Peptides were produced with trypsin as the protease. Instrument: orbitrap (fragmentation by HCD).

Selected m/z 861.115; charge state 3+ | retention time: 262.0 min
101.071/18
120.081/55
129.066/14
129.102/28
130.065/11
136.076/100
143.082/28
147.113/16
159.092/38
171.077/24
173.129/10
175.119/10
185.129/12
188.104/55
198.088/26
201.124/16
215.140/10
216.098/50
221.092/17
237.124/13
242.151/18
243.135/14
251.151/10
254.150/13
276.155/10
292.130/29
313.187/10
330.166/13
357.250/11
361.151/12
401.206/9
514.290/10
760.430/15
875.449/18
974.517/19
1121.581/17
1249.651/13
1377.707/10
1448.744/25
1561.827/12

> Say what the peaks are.
147.113 = y1 +K, 276.155 = y2 +E, 760.430 = y6, 875.449 = y7 +D, 974.517 = y8 +V, 1121.581 = y9 +F, 1249.651 = y10 +Q, 1377.707 = y11 +Q, 1448.744 = y12 +A, 1561.827 = y13 +L, 216.098 = b2 +NT, 129.102 = y1-18, 198.088 = b2-18, 361.151 = b3-18, 188.104 = a2, 129.066 = int. GA, 173.129 = int. SL-28, 185.129 = int. AL, 201.124 = int. SL, 215.140 = int. LE-28, 221.092 = int. YG, 242.151 = int. GAL, 243.135 = int. LE, 292.130 = int. YGA, 313.187 = int. LAQ, 330.166 = int. SLE, 401.206 = int. ASLE, 101.071 = Imm-Q, 120.081 = Imm-F, 136.076 = Imm-Y

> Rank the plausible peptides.
NTYGALASLELAQQFVDKNELEK
Chance of being right: 0.99

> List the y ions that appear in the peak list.
y1, y2, y6, y7, y8, y9, y10, y11, y12 and y13.

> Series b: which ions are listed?
b2.

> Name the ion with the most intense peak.
m/z 136.076 is assigned as Imm-Y, that is, the immonium ion of tyrosine.

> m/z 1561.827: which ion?
m/z 1561.827 is labelled y13, which refers to the last 13 residues (LAQQFVDKNELEK), charge 1+.